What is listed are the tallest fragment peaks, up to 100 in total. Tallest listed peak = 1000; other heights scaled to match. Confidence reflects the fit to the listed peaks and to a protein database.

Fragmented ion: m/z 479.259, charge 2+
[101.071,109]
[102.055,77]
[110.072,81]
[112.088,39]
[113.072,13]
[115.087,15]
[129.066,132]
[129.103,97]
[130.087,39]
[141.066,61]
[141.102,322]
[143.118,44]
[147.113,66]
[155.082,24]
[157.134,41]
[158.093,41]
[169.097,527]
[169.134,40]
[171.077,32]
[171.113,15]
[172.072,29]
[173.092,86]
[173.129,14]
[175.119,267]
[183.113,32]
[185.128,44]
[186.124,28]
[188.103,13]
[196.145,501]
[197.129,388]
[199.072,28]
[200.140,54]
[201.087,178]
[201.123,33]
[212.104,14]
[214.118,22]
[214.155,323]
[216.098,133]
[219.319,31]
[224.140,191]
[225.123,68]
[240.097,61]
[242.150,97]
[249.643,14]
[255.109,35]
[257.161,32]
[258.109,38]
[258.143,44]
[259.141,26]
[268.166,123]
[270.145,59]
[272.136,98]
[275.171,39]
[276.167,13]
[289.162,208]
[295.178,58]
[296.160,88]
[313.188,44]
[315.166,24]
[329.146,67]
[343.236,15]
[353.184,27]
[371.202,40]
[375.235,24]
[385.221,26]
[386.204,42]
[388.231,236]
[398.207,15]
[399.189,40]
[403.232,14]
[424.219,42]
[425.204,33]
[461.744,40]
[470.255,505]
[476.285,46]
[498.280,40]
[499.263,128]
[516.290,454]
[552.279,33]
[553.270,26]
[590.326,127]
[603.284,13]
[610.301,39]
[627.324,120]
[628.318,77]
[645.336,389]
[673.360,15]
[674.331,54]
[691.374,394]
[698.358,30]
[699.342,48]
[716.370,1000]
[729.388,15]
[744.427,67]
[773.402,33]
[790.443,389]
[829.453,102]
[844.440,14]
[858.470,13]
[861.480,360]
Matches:
1) QLAEQVNR [99%]
Modified residues: none
Neutral mass: 956.503 Da
Stretches of unproven order: none
Peak assignments: 101.07 -> a1; 102.06 -> E immonium; 112.09 -> R-NH3 immonium; 157.13 -> int. LA-CO; 158.09 -> y1-NH3; 173.09 -> int. AE-CO; 175.12 -> y1; 185.13 -> int. LA; 186.12 -> int. VN-CO; 201.09 -> int. AE; 214.12 -> int. VN; 214.16 -> a2; 224.14 -> b2-H2O; 225.12 -> b2-NH3; 240.10 -> int. EQ-H2O; 242.15 -> b2; 258.11 -> int. EQ; 272.14 -> y2-NH3; 289.16 -> y2; 295.18 -> b3-H2O; 296.16 -> b3-NH3; 313.19 -> b3; 329.15 -> int. AEQ; 371.20 -> y3-NH3; 388.23 -> y3; 424.22 -> b4-H2O; 425.20 -> b4-NH3; 470.26 -> precursor-H2O²⁺; 498.28 -> y4-H2O; 499.26 -> y4-NH3; 516.29 -> y4; 552.28 -> b5-H2O; 627.32 -> y5-H2O; 645.34 -> y5; 698.36 -> y6-H2O; 699.34 -> y6-NH3; 716.37 -> y6; 829.45 -> y7

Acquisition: The protease used was trypsin. Analysis was carried out on Q Exactive.